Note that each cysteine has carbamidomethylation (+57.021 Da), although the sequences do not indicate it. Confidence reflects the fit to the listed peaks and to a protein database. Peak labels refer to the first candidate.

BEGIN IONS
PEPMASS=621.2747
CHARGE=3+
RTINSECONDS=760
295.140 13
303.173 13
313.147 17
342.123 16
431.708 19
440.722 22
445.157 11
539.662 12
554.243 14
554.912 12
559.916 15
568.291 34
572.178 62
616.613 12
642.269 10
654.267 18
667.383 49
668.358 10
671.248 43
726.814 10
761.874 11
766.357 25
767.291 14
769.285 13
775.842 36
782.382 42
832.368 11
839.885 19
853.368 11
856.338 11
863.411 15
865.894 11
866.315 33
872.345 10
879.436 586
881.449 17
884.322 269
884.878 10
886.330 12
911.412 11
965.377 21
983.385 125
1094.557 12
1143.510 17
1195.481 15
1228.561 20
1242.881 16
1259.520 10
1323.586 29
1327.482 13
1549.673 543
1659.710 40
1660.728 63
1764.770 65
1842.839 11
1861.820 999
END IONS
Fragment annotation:
- y2, 303.173
- y4, 568.291
- y6, 782.382
- y7, 879.436
- y11, 1323.586
- y12++, 726.814
- y13, 1549.673
- y14+++, 559.916
- y15, 1764.770
- b3, 313.147
- b6, 654.267
- b7, 769.285
- b8, 884.322
- b9, 983.385
- b11, 1195.481
- y7-NH3++, 431.708
- y14-H2O, 1659.710
- y14-NH3, 1660.728
- b3-H2O, 295.140
- b8-H2O, 866.315
- b9-H2O, 965.377
- prec, 1861.820
- PEDDD internal, 572.178
- PEDDDV internal, 671.248
Call: PSQPEDDDVPDVQHQR
Estimated probability: 0.99
Modified residues: none; Chemical formula: C76H116N24O31; Calculated monoisotopic mass: 1860.8238 Da; Mass error: -11.6 ppm; Share of listed intensity explained: 86%; Cleavages seen: 13 of 15; Measured neutral mass: 1860.802 Da

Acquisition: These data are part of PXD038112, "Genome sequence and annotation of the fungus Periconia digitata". The sample was taken from Periconia digitata. Recorded for this sample: strain: Y3 (CNCM I-4278); material: mycelium. The proteins were cleaved with trypsin. Instrument: timsTOF Pro.